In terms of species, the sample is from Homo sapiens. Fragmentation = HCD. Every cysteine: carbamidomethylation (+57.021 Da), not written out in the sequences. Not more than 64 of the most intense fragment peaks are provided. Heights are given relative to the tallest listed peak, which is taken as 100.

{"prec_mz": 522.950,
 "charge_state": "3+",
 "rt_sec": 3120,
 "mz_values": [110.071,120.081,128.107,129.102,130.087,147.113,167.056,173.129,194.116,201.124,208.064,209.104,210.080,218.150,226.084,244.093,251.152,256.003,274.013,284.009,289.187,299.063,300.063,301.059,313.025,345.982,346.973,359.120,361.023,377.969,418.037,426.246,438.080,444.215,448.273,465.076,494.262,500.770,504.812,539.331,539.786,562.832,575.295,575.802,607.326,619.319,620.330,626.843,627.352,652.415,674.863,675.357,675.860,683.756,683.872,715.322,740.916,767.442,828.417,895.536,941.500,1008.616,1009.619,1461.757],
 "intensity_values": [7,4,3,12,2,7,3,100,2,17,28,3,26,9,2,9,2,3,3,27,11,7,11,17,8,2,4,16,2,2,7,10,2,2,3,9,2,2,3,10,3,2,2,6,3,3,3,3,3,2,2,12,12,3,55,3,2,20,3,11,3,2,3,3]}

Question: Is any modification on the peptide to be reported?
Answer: The answer is no.

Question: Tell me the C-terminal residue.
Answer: It is lysine (K).

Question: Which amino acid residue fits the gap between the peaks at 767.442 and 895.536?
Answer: The separation is 128.094, consistent with lysine (K) at residue mass 128.095.

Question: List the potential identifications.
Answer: SINEDLKDILHAAK
Posterior probability: 90%

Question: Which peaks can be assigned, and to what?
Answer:
m/z 173.129: a_2+
m/z 683.872: y_12++
m/z 767.442: y_7+
m/z 201.124: b_2+
m/z 359.120: NED internal
m/z 675.860: b_12++ 13C
m/z 675.357: b_12++
m/z 129.102: y_1-H2O+
m/z 289.187: y_3+
m/z 895.536: y_8+
m/z 426.246: y_4+
m/z 539.331: y_5+
m/z 218.150: y_2+
m/z 244.093: NE internal
m/z 110.071: immonium H
m/z 147.113: y_1+
m/z 448.273: y_8++
m/z 504.812: y_9++
m/z 626.843: y_11++
m/z 209.104: HA internal
m/z 226.084: NE-H2O internal
m/z 652.415: y_6+
m/z 130.087: y_1-NH3+
m/z 674.863: y_12-H2O++
m/z 1008.616: y_9+
m/z 251.152: LH internal

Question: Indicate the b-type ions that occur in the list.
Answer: b2 and b12.

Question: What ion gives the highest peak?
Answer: m/z 173.129 is labelled a_2+, which refers to the first 2 residues (SI), charge 1+, minus CO.